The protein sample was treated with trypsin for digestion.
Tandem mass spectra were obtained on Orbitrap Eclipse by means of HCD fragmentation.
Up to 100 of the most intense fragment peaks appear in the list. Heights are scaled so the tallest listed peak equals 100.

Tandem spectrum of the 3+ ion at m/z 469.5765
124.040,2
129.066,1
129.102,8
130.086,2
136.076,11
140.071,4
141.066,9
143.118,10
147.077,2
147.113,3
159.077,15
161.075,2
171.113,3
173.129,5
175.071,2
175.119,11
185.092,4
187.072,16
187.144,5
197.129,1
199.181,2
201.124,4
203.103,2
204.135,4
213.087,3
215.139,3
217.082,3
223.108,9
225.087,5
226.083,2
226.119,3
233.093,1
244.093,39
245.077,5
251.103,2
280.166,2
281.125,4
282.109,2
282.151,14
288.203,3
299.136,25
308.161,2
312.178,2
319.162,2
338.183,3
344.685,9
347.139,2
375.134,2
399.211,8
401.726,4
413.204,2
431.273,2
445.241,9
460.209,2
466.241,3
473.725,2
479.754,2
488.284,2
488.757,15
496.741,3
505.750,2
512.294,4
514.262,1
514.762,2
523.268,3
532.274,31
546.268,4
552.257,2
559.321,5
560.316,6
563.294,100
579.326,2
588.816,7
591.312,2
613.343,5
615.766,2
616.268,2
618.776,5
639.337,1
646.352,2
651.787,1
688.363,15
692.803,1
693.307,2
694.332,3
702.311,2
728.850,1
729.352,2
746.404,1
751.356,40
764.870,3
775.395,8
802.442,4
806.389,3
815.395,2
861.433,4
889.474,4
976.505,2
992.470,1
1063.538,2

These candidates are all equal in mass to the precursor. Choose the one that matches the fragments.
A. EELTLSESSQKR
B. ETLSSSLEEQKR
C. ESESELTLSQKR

Answer: B, ETLSSSLEEQKR. Counting the matched b and y ions gives 3 for A, 13 for B and 4 for C.

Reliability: 99%
Assigned peaks: y1 (175.119); a2 (203.103); b2-H2O (213.087); y6++ (401.726); b4-H2O (413.204); y3 (431.273); y7++ (445.241); y8-H2O++ (479.754); y8++ (488.757); y9-H2O++ (523.268); y9++ (532.274); y4 (560.316); y10++ (588.816); y11++ (639.337); y6 (802.442); y7 (889.474); y8 (976.505); y9 (1063.538)
Another precursor seems to contribute: GEGMPQYR [z=2] - b2 (187.072); b3 (244.093); y2 (338.183); b4 (375.134); y3 (466.241); y4 (563.294); y5 (694.332); y6 (751.356)